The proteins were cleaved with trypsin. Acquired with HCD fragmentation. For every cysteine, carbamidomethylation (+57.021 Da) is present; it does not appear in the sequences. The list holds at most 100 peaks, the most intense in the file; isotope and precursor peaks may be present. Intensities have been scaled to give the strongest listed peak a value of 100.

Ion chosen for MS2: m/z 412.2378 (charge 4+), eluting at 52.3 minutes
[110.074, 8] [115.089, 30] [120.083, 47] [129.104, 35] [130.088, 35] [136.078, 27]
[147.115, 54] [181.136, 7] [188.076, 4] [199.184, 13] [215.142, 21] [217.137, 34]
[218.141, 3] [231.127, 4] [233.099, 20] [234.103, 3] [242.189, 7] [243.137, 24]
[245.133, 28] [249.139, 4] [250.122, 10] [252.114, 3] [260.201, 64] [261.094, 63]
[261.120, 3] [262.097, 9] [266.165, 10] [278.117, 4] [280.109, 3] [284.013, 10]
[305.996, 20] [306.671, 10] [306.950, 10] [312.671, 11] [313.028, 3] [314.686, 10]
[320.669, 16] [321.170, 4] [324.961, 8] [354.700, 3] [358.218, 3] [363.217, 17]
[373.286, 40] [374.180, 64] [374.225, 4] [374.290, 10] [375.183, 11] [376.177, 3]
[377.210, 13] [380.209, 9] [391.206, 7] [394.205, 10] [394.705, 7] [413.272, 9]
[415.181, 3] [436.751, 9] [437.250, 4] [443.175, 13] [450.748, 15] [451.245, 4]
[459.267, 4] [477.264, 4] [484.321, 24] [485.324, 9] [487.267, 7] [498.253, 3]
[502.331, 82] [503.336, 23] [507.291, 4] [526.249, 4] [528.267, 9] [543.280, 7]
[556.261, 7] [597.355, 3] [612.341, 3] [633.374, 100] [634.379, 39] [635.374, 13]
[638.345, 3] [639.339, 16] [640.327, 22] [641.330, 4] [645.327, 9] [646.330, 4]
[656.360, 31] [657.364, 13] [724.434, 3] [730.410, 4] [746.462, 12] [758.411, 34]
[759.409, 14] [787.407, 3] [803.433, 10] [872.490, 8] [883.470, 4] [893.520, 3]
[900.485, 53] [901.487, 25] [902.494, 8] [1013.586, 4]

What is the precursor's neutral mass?
1644.922 Da, where the mass equals 4 times (m/z − 1.00728).

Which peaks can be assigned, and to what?
147.115	y1
260.201	y2
373.286	y3
502.331	y4
633.374	y5
746.462	y6
266.165	b2
380.209	b3
543.280	b4
656.360	b5
377.210	b6++
900.485	b7
450.748	b7++
507.291	b8++
129.104	y1-H2O
130.088	y1-NH3
242.189	y2-H2O
484.321	y4-H2O
249.139	b2-NH3
526.249	b4-NH3
638.345	b5-H2O
639.339	b5-NH3
872.490	a7
215.142	internal EL-CO
217.137	internal PF-CO
233.099	internal ME-CO
243.137	internal EL
245.133	internal PF
250.122	internal NY-CO
252.114	internal HN
261.094	internal ME
278.117	internal NY
358.218	internal LPF
374.180	internal IME
391.206	internal NYL
415.181	internal HNY
487.267	internal IMEL
528.267	internal HNYL
110.074	H immonium
120.083	F immonium
136.078	Y immonium
218.141	internal PF-CO isotope
234.103	internal ME-CO isotope
262.097	internal ME isotope
374.290	y3 isotope
375.183	internal IME isotope
451.245	b7++ isotope
485.324	y4-H2O isotope
503.336	y4 isotope
634.379	y5 isotope
657.364	b5 isotope
901.487	b7 isotope
902.494	b7 2nd isotope

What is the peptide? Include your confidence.
- KHNYLPFIMELLK (confidence 0.99)

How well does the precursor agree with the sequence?
Compared with the calculated m/z (412.2338), the error amounts to +9.7 ppm.

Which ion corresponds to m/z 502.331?
It is y4 at m/z 502.331: the last 4 residues (ELLK), charge 1+.

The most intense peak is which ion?
Ion y5 is the peak at m/z 633.374: the last 5 residues (MELLK), charge 1+.